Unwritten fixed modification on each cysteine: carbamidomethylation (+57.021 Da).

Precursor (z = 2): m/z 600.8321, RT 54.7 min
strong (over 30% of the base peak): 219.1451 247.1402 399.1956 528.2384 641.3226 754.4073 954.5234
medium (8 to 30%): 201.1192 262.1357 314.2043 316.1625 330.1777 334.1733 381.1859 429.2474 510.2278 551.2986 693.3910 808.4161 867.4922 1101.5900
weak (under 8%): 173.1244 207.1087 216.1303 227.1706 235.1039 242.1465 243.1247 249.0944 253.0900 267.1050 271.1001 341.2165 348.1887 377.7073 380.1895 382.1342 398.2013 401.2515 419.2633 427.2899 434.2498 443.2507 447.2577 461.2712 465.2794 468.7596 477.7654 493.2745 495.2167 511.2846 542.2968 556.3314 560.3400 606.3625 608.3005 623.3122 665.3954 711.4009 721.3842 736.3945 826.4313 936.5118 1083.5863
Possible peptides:
1. VFSLLLEHDK | very high
PTMs: none
Molecular formula: C56H89N13O16
Theoretical neutral mass: 1199.6550 Da
Intensity explained: 85%
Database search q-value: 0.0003
Protein match: Major capsid protein (gp32, A9J7B7)
Observed mass: 1199.650 Da
Stretches of unproven order: D9-K10
Fragment annotation: y2 (262.1357), y3 (399.1956), y4 (528.2384), y5 (641.3226), y6 (754.4073), y6 2+ (377.7073), y7 (867.4922), y7 2+ (434.2498), y8 (954.5234), y8 2+ (477.7654), y9 (1101.5900), y9 2+ (551.2986), b2 (247.1402), b3 (334.1733), b4 (447.2577), b5 (560.3400), y3-H2O (381.1859), y4-H2O (510.2278), y5-H2O (623.3122), y6-H2O (736.3945), y8-H2O (936.5118), y8-H2O 2+ (468.7596), y9-H2O (1083.5863), y9-H2O 2+ (542.2968), b3-H2O (316.1625), b4-H2O (429.2474), a2 (219.1451), a4 (419.2633), internal-HD (253.0900), internal-SLL (314.2043), internal-FSL-H2O (330.1777), internal-FSL (348.1887), internal-LEH (380.1895), internal-EHD (382.1342), internal-SLLL (427.2899), internal-FSLL (461.2712), internal-LLEH (493.2745), internal-LEHD (495.2167)

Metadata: Taxonomy: Pseudomonas phage LUZ19. Proteomic characterisation of purified virions of the lytic Pseudomonas aeruginosa phage LUZ19, done alongside cryo-electron microscopy of the virion structure and cryo-electron tomography of its attachment to host cells. A single sample was analysed to identify the virion proteins. Proteolytic enzyme: trypsin. Instrument for these spectra: impact II.